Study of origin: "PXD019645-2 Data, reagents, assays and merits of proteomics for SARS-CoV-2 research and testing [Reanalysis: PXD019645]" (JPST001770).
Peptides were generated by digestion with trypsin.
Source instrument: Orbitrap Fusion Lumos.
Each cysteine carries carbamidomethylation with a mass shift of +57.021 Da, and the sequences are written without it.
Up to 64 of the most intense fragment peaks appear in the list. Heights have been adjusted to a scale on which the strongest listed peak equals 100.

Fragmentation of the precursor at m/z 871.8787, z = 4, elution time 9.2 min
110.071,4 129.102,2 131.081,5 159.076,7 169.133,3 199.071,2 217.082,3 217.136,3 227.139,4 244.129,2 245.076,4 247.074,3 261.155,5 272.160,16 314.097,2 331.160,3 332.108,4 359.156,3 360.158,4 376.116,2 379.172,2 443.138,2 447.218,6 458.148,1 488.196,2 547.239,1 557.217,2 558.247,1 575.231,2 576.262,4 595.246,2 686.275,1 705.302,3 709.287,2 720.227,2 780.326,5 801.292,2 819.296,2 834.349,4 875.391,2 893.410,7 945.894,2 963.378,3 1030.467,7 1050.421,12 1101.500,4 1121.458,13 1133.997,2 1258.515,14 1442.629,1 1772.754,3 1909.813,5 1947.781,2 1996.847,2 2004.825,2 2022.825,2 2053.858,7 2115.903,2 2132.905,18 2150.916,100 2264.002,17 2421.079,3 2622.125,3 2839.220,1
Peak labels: y3 = 261.155, y3 2+ = 131.081, y5 = 447.218, y6 = 576.262, y7 = 705.302, y8 = 834.349, y10 = 1050.421, y11 = 1121.458, y12 = 1258.515, y14 = 1442.629, y17 = 1772.754, y18 = 1909.813, y19 = 1996.847, y20 = 2053.858, y21 = 2150.916, y22 = 2264.002, b2 = 159.076, b3 = 272.160, y1-H2O = 129.102, y3-NH3 = 244.129, y6-H2O = 558.247, y21-H2O = 2132.905, internal ES-H2O = 199.071, internal ES = 217.082, internal DE = 245.076, internal MD = 247.074, internal DES-H2O = 314.097, internal DES = 332.108, internal DSGV = 359.156, internal LMD = 360.158, internal MDE = 376.116, internal PGSH = 379.172, internal PGSHSE = 595.246, immonium H = 110.071
Peptide call: SALMDESEDSGVIPGSHSENALHASEEEEGEGGK 0.99
Modifications: none
Formula: C140H218N40O62S
Calculated mass: 3483.4856 Da
Mass error: +0.0 ppm
Cleavages seen: 17 of 33
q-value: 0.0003